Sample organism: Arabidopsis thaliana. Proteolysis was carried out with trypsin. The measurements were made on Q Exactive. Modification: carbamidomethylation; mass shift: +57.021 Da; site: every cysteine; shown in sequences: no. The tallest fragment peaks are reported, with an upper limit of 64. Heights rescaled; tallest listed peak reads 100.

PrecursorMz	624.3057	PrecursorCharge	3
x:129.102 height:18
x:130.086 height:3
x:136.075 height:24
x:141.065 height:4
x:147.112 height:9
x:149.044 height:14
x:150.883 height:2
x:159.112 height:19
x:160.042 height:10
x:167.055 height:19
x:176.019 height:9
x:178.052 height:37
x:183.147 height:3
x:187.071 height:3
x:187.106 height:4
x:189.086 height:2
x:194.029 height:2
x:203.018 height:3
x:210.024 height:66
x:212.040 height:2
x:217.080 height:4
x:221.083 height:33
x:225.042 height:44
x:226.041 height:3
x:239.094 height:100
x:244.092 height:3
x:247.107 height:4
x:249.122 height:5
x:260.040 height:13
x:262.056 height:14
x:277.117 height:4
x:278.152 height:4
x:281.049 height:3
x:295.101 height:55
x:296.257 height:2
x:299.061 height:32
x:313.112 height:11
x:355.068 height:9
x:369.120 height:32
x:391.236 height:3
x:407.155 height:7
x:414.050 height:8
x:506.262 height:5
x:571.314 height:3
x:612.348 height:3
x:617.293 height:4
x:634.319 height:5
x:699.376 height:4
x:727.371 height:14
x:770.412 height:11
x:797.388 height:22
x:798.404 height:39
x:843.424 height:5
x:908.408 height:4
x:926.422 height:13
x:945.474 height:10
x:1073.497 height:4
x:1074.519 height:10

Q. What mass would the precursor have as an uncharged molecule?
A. 1869.895 Da, calculated as (m/z − 1.00728) × 3.

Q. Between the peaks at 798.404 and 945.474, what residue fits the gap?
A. The peaks are 147.070 apart, matching phenylalanine (F) with residue mass 147.068.

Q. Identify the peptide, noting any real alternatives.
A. ADALREAAFEYQDLMK
Assignment confidence: 99%

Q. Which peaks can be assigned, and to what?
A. 147.112 y1 | 278.152 y2 | 391.236 y3 | 506.262 y4 | 634.319 y5 | 797.388 y6 | 926.422 y7 | 1073.497 y8 | 187.071 b2 | 727.371 b7 | 798.404 b8 | 945.474 b9 | 1074.519 b10 | 129.102 y1-H2O | 130.086 y1-NH3 | 617.293 y5-NH3 | 908.408 y7-H2O | 699.376 a7 | 770.412 a8 | 407.155 int YQD | 136.075 Y immonium